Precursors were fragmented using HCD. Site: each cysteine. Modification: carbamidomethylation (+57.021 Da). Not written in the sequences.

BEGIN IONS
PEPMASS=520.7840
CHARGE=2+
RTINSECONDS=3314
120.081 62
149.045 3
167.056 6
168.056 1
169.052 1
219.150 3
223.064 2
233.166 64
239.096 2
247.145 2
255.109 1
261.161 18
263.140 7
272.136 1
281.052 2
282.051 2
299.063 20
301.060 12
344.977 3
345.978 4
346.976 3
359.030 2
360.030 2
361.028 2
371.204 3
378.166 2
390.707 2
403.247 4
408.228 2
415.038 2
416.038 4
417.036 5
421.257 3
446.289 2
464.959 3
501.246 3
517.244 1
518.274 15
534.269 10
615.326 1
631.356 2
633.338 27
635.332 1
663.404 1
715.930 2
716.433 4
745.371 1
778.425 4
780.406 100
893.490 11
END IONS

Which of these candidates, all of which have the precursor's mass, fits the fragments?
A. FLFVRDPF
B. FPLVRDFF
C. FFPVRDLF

Which one? A, FLFVRDPF. For the b and y ions, the match counts are 11 for A, 1 for B and 1 for C.

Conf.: very strong
Matched peaks:
- y2, 263.140
- y3, 378.166
- y4, 534.269
- y5, 633.338
- y6, 780.406
- y6²⁺, 390.707
- y7, 893.490
- b2, 261.161
- b3, 408.228
- b5, 663.404
- b6, 778.425
- y4-NH3, 517.244
- y5-H2O, 615.326
- a2, 233.166
- internal-FV-CO, 219.150
- internal-FV, 247.145
- internal-RD, 272.136
- internal-VRD, 371.204
- internal-FVR, 403.247
- internal-FVRD, 518.274
- imm(F), 120.081